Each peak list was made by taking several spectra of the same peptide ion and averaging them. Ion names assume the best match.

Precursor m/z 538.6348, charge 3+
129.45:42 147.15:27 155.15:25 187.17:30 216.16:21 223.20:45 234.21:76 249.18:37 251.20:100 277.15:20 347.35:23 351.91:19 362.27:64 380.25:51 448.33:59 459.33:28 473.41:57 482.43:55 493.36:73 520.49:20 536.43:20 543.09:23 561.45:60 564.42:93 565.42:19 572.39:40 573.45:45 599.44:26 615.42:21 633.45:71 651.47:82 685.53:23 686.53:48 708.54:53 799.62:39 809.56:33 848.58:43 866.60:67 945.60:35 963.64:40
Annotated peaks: y1 (147.15), y2 (234.21), y3 (347.35), y4 (448.33), y5 (561.45), y6 (708.54), y7 (809.56), y8 (866.60), y9 (963.64), y9++ (482.43), b2 (251.20), b3 (380.25), b4 (493.36), b5 (564.42), b6 (651.47), y2-H2O (216.16), b3-H2O (362.27), b6-H2O (633.45), a2 (223.20), a5 (536.43), b5 M+1 (565.42)
Best candidate: HLELASPGTFLTISK
Confidence: very high, 99%
Modifications: none; Formula: C74H120N18O22; Bonds covered: 13 of 14

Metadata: The sample is from Zea mays. The experiment used HCD for fragmentation. Fragment tolerance: 0.5 m/z.